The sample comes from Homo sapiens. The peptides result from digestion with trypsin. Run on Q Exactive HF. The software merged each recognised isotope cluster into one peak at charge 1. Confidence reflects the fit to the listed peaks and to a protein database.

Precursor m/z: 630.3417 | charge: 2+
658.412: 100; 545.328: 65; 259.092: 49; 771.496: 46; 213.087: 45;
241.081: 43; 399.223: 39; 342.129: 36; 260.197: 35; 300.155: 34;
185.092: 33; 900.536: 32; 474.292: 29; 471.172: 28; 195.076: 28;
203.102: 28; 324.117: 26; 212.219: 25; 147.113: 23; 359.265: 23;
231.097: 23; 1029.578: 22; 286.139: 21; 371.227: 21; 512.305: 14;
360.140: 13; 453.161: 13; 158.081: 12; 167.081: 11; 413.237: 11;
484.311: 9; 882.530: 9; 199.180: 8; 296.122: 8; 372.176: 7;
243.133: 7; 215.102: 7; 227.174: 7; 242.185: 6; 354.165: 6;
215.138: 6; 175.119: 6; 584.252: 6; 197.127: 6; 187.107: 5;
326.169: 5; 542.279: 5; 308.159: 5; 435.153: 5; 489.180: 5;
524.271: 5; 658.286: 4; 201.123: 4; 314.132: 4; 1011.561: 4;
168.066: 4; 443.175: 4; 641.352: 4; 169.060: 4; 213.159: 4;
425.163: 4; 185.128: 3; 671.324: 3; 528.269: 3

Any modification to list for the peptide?
None.

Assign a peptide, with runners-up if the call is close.
ETEEILADVLK
How sure: 0.99

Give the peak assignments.
y6 = 658.412 | y5 = 545.328 | internal EE = 259.092 | y7 = 771.496 | b2-H2O = 213.087 | internal EE-H2O = 241.081 | internal LADV = 399.223 | b3-H2O = 342.129 | y2 = 260.197 | internal LAD = 300.155 | y8 = 900.536 | y4 = 474.292 | b4-H2O = 471.172 | a2 = 203.102 | y1 = 147.113 | y3 = 359.265 | b2 = 231.097 | y9 = 1029.578 | internal ADV = 286.139 | b3 = 360.140 | internal ILAD = 413.237 | y8-H2O = 882.530 | internal IL-CO = 199.180 | internal EEI = 372.176 | internal EI = 243.133 | internal DV = 215.102 | internal IL = 227.174 | y2-H2O = 242.185 | internal EEI-H2O = 354.165 | internal EI-CO = 215.138 | b5-H2O = 584.252 | internal DV-CO = 187.107 | b4 = 489.180 | y9-H2O = 1011.561 | internal VL = 213.159 | internal LA = 185.128

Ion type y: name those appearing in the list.
y1, y2, y3, y4, y5, y6, y7, y8 and y9.